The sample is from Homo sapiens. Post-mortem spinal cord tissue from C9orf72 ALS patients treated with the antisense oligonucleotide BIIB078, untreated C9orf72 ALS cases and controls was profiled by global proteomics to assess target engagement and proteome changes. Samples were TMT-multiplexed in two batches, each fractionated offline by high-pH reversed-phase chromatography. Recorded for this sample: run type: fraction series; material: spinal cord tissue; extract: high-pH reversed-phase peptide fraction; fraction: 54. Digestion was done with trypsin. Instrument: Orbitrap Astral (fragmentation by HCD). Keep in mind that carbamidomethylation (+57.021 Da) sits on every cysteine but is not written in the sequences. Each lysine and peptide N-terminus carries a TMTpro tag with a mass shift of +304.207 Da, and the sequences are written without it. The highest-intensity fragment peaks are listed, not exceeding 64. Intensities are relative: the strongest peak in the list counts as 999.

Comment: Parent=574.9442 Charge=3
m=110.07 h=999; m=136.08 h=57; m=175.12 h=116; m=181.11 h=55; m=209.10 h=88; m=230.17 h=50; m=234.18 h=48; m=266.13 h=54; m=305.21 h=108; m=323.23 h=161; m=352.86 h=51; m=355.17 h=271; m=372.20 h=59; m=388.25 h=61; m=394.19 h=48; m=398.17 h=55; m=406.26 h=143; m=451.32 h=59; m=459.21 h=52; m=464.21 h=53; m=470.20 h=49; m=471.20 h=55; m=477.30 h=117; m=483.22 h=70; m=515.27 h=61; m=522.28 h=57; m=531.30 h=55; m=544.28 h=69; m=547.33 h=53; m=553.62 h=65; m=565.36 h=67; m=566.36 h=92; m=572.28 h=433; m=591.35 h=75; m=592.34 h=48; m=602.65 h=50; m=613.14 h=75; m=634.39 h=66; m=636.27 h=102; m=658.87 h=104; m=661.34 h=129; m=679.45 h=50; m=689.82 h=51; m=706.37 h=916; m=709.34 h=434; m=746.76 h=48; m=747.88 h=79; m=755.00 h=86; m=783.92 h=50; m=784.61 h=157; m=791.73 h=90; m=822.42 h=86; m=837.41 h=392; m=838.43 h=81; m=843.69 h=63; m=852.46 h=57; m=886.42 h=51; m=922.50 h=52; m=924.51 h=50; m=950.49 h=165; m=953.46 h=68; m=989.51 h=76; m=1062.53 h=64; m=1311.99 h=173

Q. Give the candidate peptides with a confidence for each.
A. TANDMIHAENM[Oxidation]R [0.99]

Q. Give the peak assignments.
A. immonium H 110.07, y1 175.12, internal HA-CO 181.11, internal HA 209.10, tag ion 305.21, y3-CH4SO 372.20, b1 406.26, b2 477.30, b7++ 544.28, y5-CH4SO 572.28, b3 591.35, y5 636.27, b4 706.37, y6-CH4SO 709.34, y7-CH4SO 822.42, b5 837.41, y7 886.42, b6 950.49, y8-CH4SO 953.46